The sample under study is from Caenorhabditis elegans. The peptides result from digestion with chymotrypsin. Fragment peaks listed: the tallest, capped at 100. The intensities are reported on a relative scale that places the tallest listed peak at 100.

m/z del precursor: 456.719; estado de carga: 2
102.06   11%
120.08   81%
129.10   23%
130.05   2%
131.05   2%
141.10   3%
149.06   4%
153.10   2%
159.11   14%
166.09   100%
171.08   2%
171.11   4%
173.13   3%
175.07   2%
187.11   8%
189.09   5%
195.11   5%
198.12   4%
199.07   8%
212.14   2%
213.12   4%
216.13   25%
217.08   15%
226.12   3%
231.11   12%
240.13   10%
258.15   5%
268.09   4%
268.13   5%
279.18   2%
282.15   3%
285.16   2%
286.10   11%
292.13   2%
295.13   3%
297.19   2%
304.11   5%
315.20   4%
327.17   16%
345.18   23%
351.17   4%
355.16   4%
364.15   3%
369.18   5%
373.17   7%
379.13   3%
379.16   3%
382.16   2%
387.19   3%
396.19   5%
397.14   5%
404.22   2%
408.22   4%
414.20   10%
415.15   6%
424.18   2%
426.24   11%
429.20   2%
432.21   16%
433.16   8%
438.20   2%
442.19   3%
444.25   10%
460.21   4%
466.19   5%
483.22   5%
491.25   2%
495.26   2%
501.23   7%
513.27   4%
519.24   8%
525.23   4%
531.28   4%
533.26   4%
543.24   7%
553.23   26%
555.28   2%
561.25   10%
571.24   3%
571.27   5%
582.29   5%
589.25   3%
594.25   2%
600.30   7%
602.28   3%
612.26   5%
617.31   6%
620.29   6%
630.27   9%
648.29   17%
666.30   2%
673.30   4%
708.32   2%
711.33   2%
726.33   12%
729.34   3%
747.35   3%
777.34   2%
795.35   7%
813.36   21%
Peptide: VSKESSEF
Match probability: 0.99
PTMs: none; Molecular formula: C39H61N9O16; Calculated monoisotopic mass: 911.4236 Da; Cleavages seen: 7 of 7; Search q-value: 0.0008; From protein: Protein disulfide-isomerase 2 (pdi-2, Q17770); Residues: 257-264; Order taken from the database: none
Labelled peaks: 166.09 -> y1, 295.13 -> y2, 382.16 -> y3, 726.33 -> y6, 813.36 -> y7, 187.11 -> b2, 315.20 -> b3, 444.25 -> b4, 531.28 -> b5, 747.35 -> b7, 364.15 -> y3-H2O, 708.32 -> y6-H2O, 795.35 -> y7-H2O, 297.19 -> b3-H2O, 426.24 -> b4-H2O, 513.27 -> b5-H2O, 600.30 -> b6-H2O, 729.34 -> b7-H2O, 159.11 -> a2, 286.10 -> int(ESS-H2O), 304.11 -> int(ESS), 327.17 -> int(SKE-H2O), 345.18 -> int(SKE), 432.21 -> int(SKES), 433.16 -> int(ESSE), 102.06 -> immonium E, 120.08 -> immonium F